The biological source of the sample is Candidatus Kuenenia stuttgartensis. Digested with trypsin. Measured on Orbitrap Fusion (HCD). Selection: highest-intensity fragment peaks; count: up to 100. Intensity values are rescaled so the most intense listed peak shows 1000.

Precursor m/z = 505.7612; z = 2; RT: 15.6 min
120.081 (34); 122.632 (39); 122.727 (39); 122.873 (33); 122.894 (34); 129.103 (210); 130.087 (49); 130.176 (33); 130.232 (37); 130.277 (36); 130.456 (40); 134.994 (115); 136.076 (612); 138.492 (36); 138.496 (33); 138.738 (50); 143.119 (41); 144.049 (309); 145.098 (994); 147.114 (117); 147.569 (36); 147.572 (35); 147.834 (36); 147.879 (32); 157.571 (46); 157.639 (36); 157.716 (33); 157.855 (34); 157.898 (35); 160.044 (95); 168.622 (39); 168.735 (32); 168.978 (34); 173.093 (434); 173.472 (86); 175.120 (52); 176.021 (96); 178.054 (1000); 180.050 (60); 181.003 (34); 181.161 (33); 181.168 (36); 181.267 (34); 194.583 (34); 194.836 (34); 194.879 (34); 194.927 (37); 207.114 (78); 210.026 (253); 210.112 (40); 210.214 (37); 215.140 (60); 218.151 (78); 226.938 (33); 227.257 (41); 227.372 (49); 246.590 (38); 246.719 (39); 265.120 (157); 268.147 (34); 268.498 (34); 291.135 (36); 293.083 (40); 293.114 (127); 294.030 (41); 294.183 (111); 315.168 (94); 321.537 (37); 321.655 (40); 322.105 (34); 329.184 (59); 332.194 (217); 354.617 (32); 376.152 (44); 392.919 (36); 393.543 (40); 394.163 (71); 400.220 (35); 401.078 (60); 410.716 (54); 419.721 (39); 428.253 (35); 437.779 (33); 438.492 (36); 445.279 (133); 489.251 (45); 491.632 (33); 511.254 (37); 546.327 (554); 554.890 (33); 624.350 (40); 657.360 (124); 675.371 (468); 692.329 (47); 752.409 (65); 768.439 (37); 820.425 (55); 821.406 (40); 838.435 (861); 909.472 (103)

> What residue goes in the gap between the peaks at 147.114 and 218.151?
For a gap of 71.037, the match is alanine (A), with residue mass 71.037.

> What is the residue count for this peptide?
It contains 9 residues.

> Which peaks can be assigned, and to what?
y1-H2O 129.103
y1-NH3 130.087
immonium Y 136.076
a2 145.098
y1 147.114
b2 173.093
internal TL 215.140
y2 218.151
internal YE-CO 265.120
internal YE 293.114
y3-NH3 315.168
y6-H2O 2+ 329.184
y3 332.194
internal YET-H2O 376.152
internal YET 394.163
internal TLNA 400.220
y7-H2O 2+ 410.716
y7 2+ 419.721
y4-NH3 428.253
y4 445.279
y5 546.327
y6-H2O 657.360
y6 675.371
y7-H2O 820.425
y7-NH3 821.406
y7 838.435
y8 909.472

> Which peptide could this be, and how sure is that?
TAYETLNAK
Certainty: 99%

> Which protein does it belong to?
DNA recombination protein RmuC (KsCSTR_32960, Q1Q4J9, Kuenenia stuttgartiensis), residues 33 to 41.

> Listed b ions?
b2.

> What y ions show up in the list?
y1, y2, y3, y4, y5, y6, y7 and y8.

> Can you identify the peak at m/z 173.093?
m/z 173.093: b2, the first 2 residues (TA), charge 1+.